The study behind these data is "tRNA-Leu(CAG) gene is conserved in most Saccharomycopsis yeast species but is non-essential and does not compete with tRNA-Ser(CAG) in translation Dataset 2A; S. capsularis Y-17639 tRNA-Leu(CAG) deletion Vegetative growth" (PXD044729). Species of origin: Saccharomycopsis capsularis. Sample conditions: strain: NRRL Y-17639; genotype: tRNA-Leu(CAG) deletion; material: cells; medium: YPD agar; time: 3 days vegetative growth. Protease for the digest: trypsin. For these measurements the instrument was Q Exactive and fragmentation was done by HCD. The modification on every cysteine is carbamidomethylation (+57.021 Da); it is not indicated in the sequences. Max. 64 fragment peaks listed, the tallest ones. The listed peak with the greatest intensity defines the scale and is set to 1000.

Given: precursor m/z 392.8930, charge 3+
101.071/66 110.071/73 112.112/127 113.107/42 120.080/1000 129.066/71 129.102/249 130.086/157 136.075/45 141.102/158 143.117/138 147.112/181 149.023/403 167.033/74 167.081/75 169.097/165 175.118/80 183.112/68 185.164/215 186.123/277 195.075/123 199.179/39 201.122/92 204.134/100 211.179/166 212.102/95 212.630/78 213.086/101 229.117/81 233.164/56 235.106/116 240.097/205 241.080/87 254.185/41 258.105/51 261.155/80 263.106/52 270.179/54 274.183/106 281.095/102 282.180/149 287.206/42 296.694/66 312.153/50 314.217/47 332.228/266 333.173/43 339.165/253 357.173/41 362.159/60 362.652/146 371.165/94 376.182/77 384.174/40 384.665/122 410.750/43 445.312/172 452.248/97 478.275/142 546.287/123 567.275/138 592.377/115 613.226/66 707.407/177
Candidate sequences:
1) VEQIDKFLGK (98%)
Modifications: none | Chemical formula: C54H89N13O16 | Theoretical neutral mass: 1175.6550 Da | Precursor error: +1.8 ppm | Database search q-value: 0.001 | Measured neutral mass: 1175.657 Da
Ion assignments:
120.080 immonium F
186.123 y2-H2O
339.165 b3-H2O
129.102 y1-H2O
147.112 y1
707.407 y6
130.086 y1-NH3
567.275 b5-H2O
592.377 y5
204.134 y2
452.248 b4-H2O
201.122 a2
229.117 b2
101.071 immonium Q
296.694 y5²⁺
410.750 y7²⁺
357.173 b3